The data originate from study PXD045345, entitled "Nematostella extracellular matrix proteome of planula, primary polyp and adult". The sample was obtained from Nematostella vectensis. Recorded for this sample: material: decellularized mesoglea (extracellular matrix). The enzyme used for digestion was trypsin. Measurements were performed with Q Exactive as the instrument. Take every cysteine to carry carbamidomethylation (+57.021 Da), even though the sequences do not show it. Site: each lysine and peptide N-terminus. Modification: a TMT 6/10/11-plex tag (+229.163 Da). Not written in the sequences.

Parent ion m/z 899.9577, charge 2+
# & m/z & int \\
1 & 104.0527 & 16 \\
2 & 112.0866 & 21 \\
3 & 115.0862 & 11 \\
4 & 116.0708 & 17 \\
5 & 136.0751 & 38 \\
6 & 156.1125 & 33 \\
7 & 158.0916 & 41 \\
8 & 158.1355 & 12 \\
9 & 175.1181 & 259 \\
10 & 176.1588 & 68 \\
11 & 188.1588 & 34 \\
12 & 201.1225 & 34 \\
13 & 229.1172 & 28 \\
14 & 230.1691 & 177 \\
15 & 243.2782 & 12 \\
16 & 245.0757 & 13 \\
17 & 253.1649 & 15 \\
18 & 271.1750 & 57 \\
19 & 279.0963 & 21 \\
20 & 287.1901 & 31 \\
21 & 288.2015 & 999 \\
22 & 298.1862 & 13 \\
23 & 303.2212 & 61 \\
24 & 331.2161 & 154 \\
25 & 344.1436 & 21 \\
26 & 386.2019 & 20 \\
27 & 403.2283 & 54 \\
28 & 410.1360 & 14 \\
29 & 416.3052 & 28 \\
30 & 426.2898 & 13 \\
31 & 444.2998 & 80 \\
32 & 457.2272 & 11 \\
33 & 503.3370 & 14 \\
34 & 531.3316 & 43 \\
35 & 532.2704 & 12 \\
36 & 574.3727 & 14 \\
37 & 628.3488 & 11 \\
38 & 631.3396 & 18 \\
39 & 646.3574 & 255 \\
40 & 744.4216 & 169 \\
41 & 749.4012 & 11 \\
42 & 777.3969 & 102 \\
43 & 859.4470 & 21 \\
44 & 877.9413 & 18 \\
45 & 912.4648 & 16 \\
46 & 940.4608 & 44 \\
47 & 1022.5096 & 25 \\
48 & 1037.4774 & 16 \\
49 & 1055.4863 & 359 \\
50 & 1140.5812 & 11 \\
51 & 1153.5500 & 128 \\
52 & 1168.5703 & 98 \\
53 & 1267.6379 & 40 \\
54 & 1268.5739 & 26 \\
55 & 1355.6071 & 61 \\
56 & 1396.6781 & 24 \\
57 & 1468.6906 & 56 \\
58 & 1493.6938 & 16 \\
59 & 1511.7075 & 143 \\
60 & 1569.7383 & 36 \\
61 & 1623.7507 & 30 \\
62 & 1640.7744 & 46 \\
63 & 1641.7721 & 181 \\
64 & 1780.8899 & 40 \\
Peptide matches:
- TLSDMYDIVEDIR (prob. 99%)
PTMs: only the fixed ones
Formula: C75[13C]4H128N17[15N]O27S
Monoisotopic mass: 1797.9022 Da
Matched intensity: 86%
Backbone bonds with an ion: 12 of 12
From protein: Mab21-like 3 (NEMVEDRAFT_v1g246073, A7SLQ5)
Peak labels:
104.05,imm M
112.09,imm R-NH3
136.08,imm Y
158.09,y1-NH3
175.12,y1
201.12,internal LS
229.12,internal DI
230.17,cleaved tag
245.08,internal ED
271.18,y2-NH3
279.10,internal YD
288.20,y2
303.22,a1
331.22,b1
344.14,internal VED
386.20,y3-NH3
403.23,y3
410.14,internal DMY
416.31,a2
426.29,b2-H2O
444.30,b2
457.23,internal DIVE
503.34,a3
531.33,b3
532.27,y4
628.35,b4-H2O
631.34,y5
646.36,b4
744.42,y6
749.40,a5
777.40,b5
859.45,y7
912.46,a6
940.46,b6
1022.51,y8
1037.48,b7-H2O
1055.49,b7
1140.58,a8
1153.55,y9
1168.57,b8
1267.64,b9
1268.57,y10
1355.61,y11
1396.68,b10
1468.69,y12
1493.69,b11-H2O
1511.71,b11